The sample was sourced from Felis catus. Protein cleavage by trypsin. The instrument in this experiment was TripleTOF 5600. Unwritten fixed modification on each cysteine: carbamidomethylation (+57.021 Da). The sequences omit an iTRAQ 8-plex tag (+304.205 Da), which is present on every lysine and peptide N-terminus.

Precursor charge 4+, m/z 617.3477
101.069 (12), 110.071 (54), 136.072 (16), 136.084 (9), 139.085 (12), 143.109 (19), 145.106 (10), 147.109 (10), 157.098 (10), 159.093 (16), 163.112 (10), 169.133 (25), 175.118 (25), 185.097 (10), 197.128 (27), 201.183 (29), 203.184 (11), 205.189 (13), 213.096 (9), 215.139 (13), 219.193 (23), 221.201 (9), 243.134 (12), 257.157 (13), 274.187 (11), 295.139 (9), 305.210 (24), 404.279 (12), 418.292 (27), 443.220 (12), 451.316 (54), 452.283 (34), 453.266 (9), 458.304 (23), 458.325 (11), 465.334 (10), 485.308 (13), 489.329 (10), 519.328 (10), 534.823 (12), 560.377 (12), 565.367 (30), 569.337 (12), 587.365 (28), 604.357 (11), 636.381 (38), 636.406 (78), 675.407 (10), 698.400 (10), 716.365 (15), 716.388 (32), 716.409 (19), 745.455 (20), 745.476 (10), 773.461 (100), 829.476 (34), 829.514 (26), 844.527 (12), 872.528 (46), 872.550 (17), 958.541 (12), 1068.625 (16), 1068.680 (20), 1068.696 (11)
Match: FIAHVPVPSQQEIEEALVR 99%
Modified residues: only the fixed ones | Precursor mass error: +1.3 ppm | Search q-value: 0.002 | From protein: ISY1 splicing factor homolog (PHAX, A0ABI7WVQ9) | Residues: 359-377 | Taxon: Felis catus
Annotated peaks: imm(Q) at 101.069; imm(H) at 110.071; y1 at 175.118; y2-NH3 at 257.157; y2 at 274.187; whole tag at 305.210; b1 at 452.283; y4 at 458.304; b7²⁺ at 534.823; b2 at 565.367; y5-H2O at 569.337; b3 at 636.406; y6 at 716.388; b4 at 773.461; y7 at 829.476; a5 at 844.527; b5 at 872.528